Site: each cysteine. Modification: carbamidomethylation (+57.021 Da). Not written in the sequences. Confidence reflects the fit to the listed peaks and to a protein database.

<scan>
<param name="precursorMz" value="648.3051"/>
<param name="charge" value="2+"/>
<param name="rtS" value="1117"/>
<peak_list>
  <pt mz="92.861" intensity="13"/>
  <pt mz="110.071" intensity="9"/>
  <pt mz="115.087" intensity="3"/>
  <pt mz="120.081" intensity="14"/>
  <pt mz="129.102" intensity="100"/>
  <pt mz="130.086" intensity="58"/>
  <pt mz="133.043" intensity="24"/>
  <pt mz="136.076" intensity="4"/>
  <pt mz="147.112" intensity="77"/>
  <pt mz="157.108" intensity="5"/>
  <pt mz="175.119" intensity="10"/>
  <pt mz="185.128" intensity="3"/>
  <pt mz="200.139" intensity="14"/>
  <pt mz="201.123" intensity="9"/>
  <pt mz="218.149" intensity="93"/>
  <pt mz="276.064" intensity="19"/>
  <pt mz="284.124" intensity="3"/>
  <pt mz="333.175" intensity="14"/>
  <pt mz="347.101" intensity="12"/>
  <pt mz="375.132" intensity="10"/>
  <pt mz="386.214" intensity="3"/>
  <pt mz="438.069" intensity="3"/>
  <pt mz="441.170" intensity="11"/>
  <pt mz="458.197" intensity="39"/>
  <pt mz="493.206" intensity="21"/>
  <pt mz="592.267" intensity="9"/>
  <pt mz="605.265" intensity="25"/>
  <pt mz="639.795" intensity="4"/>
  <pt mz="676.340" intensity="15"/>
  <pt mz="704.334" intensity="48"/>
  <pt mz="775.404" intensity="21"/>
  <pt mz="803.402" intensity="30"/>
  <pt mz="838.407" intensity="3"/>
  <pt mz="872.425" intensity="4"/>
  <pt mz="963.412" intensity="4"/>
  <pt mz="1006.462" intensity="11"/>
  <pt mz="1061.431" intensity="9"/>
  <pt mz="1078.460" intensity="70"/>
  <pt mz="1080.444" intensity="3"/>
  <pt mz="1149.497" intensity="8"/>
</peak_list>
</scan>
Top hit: RGEDFVVCDAK - confident
Mods: only the fixed ones
Elemental formula: C54H86N16O19S
Precursor error: -1.5 ppm
Matched intensity: 89%
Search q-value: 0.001
Ions assigned:
immonium F 120.081
y1-H2O 129.102
y1-NH3 130.086
immonium C(cam) 133.043
y1 147.112
y2-H2O 200.139
y2-NH3 201.123
y2 218.149
int. CD 276.064
y3 333.175
int. CDA 347.101
int. VCD 375.132
b4-NH3 441.170
b4 458.197
y4 493.206
b5 605.265
precursor-NH3 2+ 639.795
a6 676.340
b6 704.334
a7 775.404
b7 803.402
y7 838.407
b9-NH3 1061.431
b9 1078.460
b10 1149.497

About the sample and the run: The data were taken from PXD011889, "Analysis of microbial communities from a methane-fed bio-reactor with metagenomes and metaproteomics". Microbial communities from a methane-fed bioreactor using selenate as the electron acceptor were studied to link community members to methane oxidation and selenate reduction. Metagenomes from biological replicates served as the protein database for metaproteomic detection of expressed proteins. Sample conditions: organism: bioreactor microbial community (Methylocystis, Pseudoxanthomonas, Meiothermus); treatment: methane with selenate as electron acceptor. Cleavage enzyme: trypsin. Acquired on Q Exactive Plus with HCD.